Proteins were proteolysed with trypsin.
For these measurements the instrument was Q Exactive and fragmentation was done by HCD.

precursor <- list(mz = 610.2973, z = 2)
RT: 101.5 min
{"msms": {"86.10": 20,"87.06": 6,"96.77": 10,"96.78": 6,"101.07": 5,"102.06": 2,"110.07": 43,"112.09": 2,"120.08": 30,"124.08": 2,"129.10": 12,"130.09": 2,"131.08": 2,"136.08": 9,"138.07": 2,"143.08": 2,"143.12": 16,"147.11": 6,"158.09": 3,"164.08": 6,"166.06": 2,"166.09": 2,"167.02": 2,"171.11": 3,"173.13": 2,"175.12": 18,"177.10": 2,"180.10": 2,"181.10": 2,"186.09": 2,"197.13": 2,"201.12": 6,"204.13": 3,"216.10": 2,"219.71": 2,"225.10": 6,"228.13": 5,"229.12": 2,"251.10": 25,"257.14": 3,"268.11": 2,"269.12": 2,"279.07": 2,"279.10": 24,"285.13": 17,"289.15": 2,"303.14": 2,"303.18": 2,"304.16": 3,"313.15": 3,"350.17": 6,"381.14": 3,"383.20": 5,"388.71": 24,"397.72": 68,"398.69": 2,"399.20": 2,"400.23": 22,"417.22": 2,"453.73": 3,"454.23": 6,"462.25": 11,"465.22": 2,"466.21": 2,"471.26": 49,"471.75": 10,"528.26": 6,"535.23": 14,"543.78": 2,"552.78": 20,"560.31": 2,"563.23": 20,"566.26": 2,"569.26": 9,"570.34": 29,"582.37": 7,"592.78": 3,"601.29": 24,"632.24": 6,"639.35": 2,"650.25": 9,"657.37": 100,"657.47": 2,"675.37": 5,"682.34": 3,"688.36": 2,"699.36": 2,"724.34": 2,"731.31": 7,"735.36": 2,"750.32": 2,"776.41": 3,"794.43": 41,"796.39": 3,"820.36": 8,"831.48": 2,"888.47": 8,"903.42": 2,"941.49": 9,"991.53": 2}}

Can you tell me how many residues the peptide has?
10 amino acid residues.

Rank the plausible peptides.
N(deam)YFHSVAPQR, probability 99%

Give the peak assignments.
y6 = 657.37; y7++ = 397.72; imm(H) = 110.07; y7 = 794.43; imm(F) = 120.08; y5 = 570.34; a2 = 251.10; y7-H2O++ = 388.71; b2 = 279.10; precursor-H2O++ = 601.29; y3 = 400.23; b4 = 563.23; y9++ = 552.78; y1 = 175.12; int. FH = 285.13; int. VA-CO = 143.12; a4 = 535.23; y8-H2O++ = 462.25; y8 = 941.49; imm(Y) = 136.08; b5 = 650.25; b7 = 820.36; b6-H2O = 731.31; int. HS = 225.10; b5-H2O = 632.24; imm(Q) = 101.07; y3-NH3 = 383.20; int. VA = 171.11; y1-NH3 = 158.09; y7-H2O = 776.41; int. FH-CO = 257.14; y6-H2O = 639.35; imm(R-NH3) = 112.09; y9-H2O++ = 543.78; y2 = 303.18

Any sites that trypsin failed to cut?
No site was missed.

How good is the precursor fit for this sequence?
Theory gives m/z 610.2964; the error is then +1.5 ppm.

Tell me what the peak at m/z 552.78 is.
m/z 552.78 corresponds to y9++, i.e. the last 9 residues (YFHSVAPQR), charge 2+.

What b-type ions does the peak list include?
b2, b4, b5 and b7.